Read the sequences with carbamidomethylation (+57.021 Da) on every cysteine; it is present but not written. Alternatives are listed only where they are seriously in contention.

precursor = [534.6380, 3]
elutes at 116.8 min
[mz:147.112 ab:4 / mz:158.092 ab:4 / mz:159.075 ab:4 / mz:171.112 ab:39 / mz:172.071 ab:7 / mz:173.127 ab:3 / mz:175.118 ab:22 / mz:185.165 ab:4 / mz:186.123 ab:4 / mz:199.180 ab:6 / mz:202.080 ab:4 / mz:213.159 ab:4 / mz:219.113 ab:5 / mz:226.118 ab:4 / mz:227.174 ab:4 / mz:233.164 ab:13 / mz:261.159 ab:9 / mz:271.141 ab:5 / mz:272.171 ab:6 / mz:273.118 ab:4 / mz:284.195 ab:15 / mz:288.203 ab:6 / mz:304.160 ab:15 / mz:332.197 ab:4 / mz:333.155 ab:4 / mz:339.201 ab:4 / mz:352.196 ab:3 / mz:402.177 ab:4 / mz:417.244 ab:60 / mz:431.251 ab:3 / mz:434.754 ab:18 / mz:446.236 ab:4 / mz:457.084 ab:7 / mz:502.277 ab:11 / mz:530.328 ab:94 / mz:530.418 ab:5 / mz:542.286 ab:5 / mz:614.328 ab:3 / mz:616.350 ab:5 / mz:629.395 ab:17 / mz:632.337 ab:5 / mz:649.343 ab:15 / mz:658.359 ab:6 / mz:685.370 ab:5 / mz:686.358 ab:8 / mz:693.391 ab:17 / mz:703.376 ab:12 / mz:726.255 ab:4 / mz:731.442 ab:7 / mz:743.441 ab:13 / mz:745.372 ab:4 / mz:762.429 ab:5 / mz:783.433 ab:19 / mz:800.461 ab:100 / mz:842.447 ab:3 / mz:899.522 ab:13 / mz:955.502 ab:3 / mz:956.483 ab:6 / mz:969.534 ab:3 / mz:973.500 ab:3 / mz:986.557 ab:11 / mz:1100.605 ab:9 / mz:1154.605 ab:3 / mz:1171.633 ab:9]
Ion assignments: y1 at 175.118, y2 at 304.160, y3 at 417.244, y4 at 530.328, y5 at 629.395, y6 at 743.441, y7 at 800.461, y8 at 899.522, y9 at 986.557, y10 at 1100.605, y11 at 1171.633, b2 at 171.112, b3 at 284.195, b6 at 616.350, b7 at 703.376, b10 at 973.500, y1-NH3 at 158.092, y7-NH3 at 783.433, y9-NH3 at 969.534, y10-NH3++ at 542.286, y11-NH3 at 1154.605, b7-H2O at 685.370, b7-NH3 at 686.358, b9-NH3 at 842.447, b10-H2O at 955.502, b10-NH3 at 956.483, internal GN at 172.071, internal VL-CO at 185.165, internal LI-CO at 199.180, internal NS at 202.080, internal VL at 213.159, internal FA at 219.113, internal LI at 227.174, internal LF-CO at 233.164, internal LF at 261.159, internal VGN at 271.141, internal ANS at 273.118, internal LFA at 332.197, internal FAN at 333.155, internal LFAN at 446.236
Proposed sequence: AVLFANSVGNVLIER - 0.99
PTMs: none | Chemical formula: C72H120N20O21 | Matched intensity: 79% | Measured neutral mass: 1600.892 Da

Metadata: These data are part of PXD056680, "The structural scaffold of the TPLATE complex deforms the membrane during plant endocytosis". Material from Arabidopsis thaliana was analysed. The protease here was trypsin.